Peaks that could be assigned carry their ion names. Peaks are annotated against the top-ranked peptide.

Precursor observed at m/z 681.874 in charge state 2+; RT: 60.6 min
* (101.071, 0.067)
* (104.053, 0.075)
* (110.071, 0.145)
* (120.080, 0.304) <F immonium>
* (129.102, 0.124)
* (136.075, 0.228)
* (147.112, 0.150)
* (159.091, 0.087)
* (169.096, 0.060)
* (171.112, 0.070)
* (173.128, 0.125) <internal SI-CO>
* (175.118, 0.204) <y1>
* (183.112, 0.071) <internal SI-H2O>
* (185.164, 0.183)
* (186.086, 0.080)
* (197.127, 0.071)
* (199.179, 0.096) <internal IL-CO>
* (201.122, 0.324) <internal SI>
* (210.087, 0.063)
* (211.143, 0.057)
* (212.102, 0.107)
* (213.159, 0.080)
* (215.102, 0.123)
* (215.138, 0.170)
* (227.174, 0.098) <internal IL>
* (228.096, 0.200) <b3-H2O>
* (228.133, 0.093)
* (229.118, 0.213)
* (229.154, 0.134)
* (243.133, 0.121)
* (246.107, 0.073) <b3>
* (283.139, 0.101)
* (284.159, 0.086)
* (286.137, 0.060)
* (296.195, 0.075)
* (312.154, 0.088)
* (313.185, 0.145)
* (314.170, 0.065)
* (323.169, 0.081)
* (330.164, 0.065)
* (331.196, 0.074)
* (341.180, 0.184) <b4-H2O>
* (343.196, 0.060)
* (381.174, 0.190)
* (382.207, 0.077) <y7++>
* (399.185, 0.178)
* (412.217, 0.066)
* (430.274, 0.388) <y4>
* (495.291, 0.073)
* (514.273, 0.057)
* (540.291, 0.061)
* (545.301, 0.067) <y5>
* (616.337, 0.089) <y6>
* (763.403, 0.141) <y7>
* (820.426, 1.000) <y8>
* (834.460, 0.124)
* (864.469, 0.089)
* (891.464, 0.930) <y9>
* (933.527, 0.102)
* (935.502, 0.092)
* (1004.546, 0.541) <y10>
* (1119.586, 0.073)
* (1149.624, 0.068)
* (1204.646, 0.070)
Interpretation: GTSILAGFADGVVR
Confidence: 99%
Modifications: none
Formula: C60H99N17O19
Calculated monoisotopic mass: 1361.7303 Da
Explained intensity: 51%
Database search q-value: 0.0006
From protein: Cilia- and flagella-associated protein 44 (LOC116291641, A0A6P8HPX1)
Stretches of unproven order: G1-S3, G11-V13

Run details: The specimen is from Actinia fragacea. Sample details: extract: SDT buffer protein extract, trypsin digest. The proteins underwent trypsin digestion. The measurements were made on Q Exactive HF.